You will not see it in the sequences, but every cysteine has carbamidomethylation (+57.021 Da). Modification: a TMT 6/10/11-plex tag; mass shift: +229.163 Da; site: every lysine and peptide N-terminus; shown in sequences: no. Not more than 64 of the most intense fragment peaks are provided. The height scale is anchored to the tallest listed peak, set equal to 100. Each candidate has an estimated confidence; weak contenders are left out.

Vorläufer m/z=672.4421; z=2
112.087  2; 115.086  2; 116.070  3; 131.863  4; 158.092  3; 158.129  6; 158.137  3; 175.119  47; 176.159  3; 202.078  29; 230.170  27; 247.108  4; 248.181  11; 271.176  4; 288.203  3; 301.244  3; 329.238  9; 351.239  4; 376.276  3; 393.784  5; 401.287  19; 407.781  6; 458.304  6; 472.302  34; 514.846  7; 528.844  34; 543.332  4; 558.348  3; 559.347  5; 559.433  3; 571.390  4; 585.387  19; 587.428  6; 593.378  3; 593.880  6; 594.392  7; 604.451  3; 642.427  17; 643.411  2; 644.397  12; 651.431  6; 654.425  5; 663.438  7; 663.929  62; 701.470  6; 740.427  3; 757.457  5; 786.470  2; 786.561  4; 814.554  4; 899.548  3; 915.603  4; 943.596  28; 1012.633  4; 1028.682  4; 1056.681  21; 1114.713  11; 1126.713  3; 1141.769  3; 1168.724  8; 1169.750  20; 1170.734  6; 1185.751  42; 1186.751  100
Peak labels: 175.119 y1+; 288.203 y2+; 401.287 y3+; 643.411 y5+; 757.457 y6+; 587.428 b1+; 701.470 b2+; 814.554 b3+; 943.596 b4+; 472.302 b4++; 1056.681 b5+; 528.844 b5++; 585.387 b6++; 158.092 y1-NH3+; 271.176 y2-NH3+; 740.427 y6-NH3+; 559.433 a1+; 786.561 a3+; 915.603 a4+; 1028.682 a5+; 663.438 prec-H2O++; 663.929 prec-NH3++; 112.087 immonium R-NH3; 230.170 cleaved tag
Putative peptide: KNIEIIR
Assignment confidence: 0.95
Alternative assignments: -
Modified residues: only the fixed ones
Theoretical neutral mass: 1342.8702 Da
Precursor error: -0.4 ppm
Matched intensity: 48%
Backbone bonds with an ion: 6 of 6
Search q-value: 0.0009
Measured neutral mass: 1342.870 Da
Residues the ladder does not order: none

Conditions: Source species: Chryseobacterium sp. P567. The digest was prepared with trypsin. Fragmentation by HCD; spectra measured on Orbitrap Exploris 480.